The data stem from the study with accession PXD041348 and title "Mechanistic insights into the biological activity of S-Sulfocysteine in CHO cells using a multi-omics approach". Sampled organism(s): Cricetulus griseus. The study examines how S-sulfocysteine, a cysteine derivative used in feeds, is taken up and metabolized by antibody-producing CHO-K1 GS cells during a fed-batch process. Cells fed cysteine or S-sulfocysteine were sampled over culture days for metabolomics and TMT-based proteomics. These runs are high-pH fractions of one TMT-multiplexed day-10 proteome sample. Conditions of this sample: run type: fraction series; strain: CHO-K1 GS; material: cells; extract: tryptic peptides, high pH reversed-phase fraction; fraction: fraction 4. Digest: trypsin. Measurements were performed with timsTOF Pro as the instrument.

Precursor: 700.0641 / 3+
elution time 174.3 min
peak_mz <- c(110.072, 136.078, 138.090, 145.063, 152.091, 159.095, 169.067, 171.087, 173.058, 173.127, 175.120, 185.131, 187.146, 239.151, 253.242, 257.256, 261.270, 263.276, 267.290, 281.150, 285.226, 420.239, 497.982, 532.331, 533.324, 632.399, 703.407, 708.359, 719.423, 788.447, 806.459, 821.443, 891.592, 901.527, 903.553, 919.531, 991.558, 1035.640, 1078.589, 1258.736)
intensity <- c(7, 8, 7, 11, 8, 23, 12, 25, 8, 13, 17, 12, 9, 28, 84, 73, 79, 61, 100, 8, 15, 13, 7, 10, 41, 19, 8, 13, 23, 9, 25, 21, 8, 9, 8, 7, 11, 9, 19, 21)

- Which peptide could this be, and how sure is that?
  [TMTpro]-DLVSSLTSGLLTIGDRF
ID confidence: 0.99

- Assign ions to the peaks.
  m/z 708.359: y6
m/z 821.443: y7
m/z 991.558: y9
m/z 1078.589: y10
m/z 420.239: b1
m/z 533.324: b2
m/z 632.399: b3
m/z 719.423: b4
m/z 806.459: b5
m/z 919.531: b6
m/z 788.447: b5-H2O
m/z 901.527: b6-H2O

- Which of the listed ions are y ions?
  y6, y7, y9 and y10.